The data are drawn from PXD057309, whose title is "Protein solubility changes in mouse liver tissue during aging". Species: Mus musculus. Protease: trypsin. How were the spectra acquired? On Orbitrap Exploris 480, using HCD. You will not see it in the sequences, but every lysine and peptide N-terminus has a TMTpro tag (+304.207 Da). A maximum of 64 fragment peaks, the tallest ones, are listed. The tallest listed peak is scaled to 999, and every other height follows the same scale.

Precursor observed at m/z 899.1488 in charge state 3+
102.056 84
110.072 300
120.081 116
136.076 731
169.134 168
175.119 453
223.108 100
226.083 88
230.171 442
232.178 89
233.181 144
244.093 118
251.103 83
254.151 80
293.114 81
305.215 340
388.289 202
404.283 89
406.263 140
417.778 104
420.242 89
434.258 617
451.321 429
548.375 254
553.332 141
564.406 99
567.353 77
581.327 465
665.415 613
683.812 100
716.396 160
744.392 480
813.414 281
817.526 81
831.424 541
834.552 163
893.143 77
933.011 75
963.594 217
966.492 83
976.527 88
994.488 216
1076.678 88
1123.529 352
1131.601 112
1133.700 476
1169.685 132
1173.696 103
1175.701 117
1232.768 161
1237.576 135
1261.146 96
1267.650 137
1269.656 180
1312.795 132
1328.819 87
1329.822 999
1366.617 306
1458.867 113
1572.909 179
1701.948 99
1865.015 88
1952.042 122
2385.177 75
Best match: EFYSYENEPVGIENLKR
Certainty: confident
Other contenders: none found
Modified residues: only the fixed ones
Theoretical neutral mass: 2694.4150 Da
Intensity explained: 75%
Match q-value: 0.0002
Source protein: Microsomal triglyceride transfer protein large subunit (Mttp, O08601)
Organism: Mus musculus
Annotation:
102.06  imm(E)
120.08  imm(F)
136.08  imm(Y)
175.12  y1
223.11  int. YS-CO
226.08  int. EN-H2O
244.09  int. EN
251.10  int. YS
254.15  int. PVG
293.11  int. YE
305.22  whole tag
406.26  a1
417.78  y4++
434.26  b1
553.33  a2
567.35  y7++
581.33  b2
665.42  y9++
716.40  a3
744.39  b3
813.41  b4-H2O
817.53  y4-NH3
831.42  b4
834.55  y4
893.14  parent-H2O+++
933.01  y13++
963.59  y5
966.49  a5
976.53  y14++
994.49  b5
1076.68  y6
1123.53  b6
1131.60  y16++
1133.70  y7
1232.77  y8
1237.58  b7
1312.80  y9-NH3
1329.82  y9
1366.62  b8
1458.87  y10
1572.91  y11
1701.95  y12
1865.02  y13
1952.04  y14